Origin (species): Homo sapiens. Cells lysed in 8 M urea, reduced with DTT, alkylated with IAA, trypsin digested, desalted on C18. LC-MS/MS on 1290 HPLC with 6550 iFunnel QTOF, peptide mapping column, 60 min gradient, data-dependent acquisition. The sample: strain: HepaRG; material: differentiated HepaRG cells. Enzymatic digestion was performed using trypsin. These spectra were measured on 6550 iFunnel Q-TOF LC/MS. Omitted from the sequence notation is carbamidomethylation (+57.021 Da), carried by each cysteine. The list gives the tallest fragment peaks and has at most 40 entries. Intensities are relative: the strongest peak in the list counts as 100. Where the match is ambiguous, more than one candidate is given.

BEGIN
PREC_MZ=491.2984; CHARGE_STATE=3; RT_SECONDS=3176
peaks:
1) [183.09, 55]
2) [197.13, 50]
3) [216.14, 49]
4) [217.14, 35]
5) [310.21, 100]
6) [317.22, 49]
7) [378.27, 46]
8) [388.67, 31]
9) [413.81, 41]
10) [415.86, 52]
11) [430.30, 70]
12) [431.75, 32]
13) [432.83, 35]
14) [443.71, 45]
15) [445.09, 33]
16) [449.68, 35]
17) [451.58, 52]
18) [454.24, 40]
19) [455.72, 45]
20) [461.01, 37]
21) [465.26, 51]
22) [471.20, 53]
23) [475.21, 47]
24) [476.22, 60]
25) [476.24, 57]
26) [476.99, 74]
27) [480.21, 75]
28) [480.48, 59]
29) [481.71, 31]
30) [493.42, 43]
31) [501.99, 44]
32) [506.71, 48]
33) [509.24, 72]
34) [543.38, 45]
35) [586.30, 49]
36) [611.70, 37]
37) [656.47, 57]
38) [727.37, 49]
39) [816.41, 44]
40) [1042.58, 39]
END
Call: LTLMEEVLLLGLK
ID confidence: 90%
PTMs: none; Elemental formula: C68H122N14O19S; Calculated monoisotopic mass: 1470.8731 Da; Precursor mass error: +0.2 ppm; Intensity explained: 25%; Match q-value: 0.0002; Measured neutral mass: 1470.873 Da; Order not shown by the fragments: L1-E6, G11-K13
Matched peaks: 197.13: b2-H2O+ | 310.21: b3-H2O+ | 317.22: y3+ | 378.27: y7++ | 430.30: y4+ | 543.38: y5+ | 656.47: y6+ | 816.41: b7+ | 1042.58: b9+